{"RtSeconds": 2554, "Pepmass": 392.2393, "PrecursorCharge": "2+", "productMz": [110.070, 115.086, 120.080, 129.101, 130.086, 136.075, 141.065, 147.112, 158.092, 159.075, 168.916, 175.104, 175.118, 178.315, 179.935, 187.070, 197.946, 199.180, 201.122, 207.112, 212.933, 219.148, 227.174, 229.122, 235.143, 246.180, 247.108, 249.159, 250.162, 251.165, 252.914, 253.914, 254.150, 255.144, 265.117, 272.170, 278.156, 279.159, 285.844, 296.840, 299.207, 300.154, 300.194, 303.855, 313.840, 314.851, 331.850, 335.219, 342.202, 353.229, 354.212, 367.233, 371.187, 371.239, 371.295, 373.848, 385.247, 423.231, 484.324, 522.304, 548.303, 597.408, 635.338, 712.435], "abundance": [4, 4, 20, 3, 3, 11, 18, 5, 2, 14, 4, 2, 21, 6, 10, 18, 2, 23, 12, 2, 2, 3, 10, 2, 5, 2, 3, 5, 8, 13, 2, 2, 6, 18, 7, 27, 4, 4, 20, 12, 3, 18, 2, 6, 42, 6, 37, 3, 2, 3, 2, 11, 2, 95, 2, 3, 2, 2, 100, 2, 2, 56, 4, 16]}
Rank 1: ADLIVPR, probability 0.80; alternatively ADLLVPR, probability 0.20
These differ only by I and L, which have the same mass.
Neutral mass: 782.464 Da
Peak assignments (best match):
158.092 → y1-17
159.075 → a2
175.118 → y1
187.070 → b2
199.180 → internal LI-28
227.174 → internal LI
255.144 → y2-17
272.170 → y2
299.207 → y5^2+
300.154 → b3
342.202 → internal DLI
353.229 → y3-18
354.212 → y3-17
371.239 → y3
484.324 → y4
597.408 → y5
712.435 → y6

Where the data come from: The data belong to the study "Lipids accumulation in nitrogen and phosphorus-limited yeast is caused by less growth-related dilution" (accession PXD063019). The study covers Yarrowia lipolytica and Rhodotorula toruloides. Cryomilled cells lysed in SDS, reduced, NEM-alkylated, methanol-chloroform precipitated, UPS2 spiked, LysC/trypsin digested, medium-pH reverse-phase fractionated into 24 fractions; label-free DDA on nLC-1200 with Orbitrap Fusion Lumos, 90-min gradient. The digestion used trypsin. Ion dissociation was performed by HCD.